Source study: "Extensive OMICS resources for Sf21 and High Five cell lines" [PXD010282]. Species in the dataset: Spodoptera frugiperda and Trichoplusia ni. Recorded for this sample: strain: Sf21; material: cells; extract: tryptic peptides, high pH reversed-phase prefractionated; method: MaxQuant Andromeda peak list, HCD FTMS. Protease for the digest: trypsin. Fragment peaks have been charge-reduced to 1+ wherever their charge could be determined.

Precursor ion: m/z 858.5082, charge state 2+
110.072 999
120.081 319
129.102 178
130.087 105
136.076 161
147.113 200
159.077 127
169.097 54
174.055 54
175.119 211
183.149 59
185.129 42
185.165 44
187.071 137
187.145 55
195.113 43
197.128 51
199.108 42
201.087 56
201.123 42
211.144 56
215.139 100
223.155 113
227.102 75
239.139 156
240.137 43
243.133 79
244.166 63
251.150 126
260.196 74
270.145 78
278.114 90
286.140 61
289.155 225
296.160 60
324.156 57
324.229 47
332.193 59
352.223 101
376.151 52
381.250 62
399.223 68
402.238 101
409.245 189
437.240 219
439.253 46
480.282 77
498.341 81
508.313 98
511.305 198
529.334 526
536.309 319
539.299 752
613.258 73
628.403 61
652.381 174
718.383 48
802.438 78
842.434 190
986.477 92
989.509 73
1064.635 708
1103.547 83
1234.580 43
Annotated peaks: y1 147.113 | y2 260.196 | y5 529.334 | y6 628.403 | y10 1064.635 | b2 289.155 | b3 402.238 | b4 539.299 | b5 652.381 | y1-H2O 129.102 | y1-NH3 130.087 | a4 511.305 | PA internal 169.097 | LP-CO internal 183.149 | TL-CO internal 187.145 | PP internal 195.113 | VP internal 197.128 | PE-CO internal 199.108 | LP internal 211.144 | TL internal 215.139 | LH-CO internal 223.155 | PE internal 227.102 | EI internal 243.133 | LH internal 251.150 | PAT internal 270.145 | PPE internal 324.156 | IVPA internal 381.250 | LPPE internal 437.240 | PEIV internal 439.253 | PPEIV internal 536.309 | Imm-H 110.072 | Imm-F 120.081
Assignment: (fo)-IFLHLPPEIVPATLK
Match probability: 0.85
Calculated monoisotopic mass: 1715.0022 Da | Intensity explained: 69% | Backbone bonds with an ion: 8 of 14 | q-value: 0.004 | Measured neutral mass: 1715.002 Da | Order taken from the database: I1-F2, P6-I9, P11-T13